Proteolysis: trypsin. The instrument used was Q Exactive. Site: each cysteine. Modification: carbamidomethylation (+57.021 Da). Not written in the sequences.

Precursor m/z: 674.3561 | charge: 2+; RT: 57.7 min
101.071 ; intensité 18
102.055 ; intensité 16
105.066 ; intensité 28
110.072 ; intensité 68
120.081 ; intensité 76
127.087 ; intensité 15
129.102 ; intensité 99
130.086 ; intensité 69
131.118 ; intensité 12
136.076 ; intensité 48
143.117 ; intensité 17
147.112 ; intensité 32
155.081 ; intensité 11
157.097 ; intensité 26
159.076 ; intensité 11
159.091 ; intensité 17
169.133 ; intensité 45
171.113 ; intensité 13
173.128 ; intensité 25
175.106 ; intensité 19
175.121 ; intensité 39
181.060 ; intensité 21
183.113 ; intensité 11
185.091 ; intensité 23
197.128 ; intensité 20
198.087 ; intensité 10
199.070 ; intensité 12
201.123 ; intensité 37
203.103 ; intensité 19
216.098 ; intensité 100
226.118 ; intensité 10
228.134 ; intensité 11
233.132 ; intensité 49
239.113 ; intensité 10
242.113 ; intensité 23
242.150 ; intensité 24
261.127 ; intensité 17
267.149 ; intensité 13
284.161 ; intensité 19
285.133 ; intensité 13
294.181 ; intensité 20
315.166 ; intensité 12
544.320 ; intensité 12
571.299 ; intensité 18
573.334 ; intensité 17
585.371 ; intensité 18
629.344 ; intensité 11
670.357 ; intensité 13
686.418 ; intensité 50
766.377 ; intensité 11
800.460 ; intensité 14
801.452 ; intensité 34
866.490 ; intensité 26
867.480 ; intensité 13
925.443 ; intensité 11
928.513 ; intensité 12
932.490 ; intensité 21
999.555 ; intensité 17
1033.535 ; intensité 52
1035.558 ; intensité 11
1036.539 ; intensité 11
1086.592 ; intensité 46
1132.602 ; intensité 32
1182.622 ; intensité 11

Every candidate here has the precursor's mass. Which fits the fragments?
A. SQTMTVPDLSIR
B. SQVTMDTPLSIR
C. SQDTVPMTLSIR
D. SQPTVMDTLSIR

B fits best.

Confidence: 0.90
Peak annotations: b2 = 216.098, y9 = 1033.535, y6 = 686.418, y1 = 175.121, y7 = 801.452, y10 = 1132.602, y8 = 932.490, immonium Q = 101.071, y5 = 585.371, b3 = 315.166, b2-NH3 = 199.070, b2-H2O = 198.087